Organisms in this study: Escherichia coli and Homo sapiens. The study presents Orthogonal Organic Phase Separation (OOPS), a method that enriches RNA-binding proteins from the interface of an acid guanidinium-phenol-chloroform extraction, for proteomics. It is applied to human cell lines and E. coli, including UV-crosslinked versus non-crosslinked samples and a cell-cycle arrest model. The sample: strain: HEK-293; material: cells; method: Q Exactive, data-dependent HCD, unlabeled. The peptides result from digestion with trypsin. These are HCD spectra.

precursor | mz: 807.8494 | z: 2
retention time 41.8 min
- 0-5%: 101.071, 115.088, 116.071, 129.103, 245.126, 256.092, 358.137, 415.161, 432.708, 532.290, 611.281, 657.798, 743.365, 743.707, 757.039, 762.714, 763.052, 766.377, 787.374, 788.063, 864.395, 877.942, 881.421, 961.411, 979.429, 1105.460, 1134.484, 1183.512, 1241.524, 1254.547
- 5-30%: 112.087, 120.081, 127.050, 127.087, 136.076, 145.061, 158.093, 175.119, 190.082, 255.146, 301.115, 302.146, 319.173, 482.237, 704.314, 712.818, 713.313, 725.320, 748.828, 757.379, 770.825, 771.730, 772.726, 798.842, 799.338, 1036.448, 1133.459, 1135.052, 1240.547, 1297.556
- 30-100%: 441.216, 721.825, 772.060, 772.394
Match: (+57.02)-DQGGFGDRNEYGSR
Estimated confidence: highly likely
Competing matches: nothing close
Modified residues: carbamidomethylation on the N-terminus
Elemental formula: C65H95N23O26
Monoisotopic mass: 1613.6819 Da
Protein: Far upstream element-binding protein 2 (KHSRP, Q92945)
Measured neutral mass: 1613.684 Da
Ions assigned: 101.071 imm(Q), 112.087 imm(R-NH3), 120.081 imm(F), 136.076 imm(Y), 145.061 a1, 158.093 y1-NH3, 175.119 y1, 245.126 y2-NH3, 301.115 b2, 302.146 y3-NH3, 319.173 y3, 358.137 b3, 415.161 b4, 432.708 y7-NH3++, 441.216 y7++, 482.237 y4, 611.281 y5, 657.798 y12++, 712.818 y13-H2O++, 713.313 y13-NH3++, 721.825 y13++, 725.320 y6, 798.842 precursor-H2O++, 799.338 precursor-NH3++, 864.395 y7-NH3, 881.421 y7, 979.429 y8-NH3, 1036.448 y9-NH3, 1105.460 a10, 1133.459 b10, 1183.512 y10-NH3, 1240.547 y11-NH3, 1297.556 y12-NH3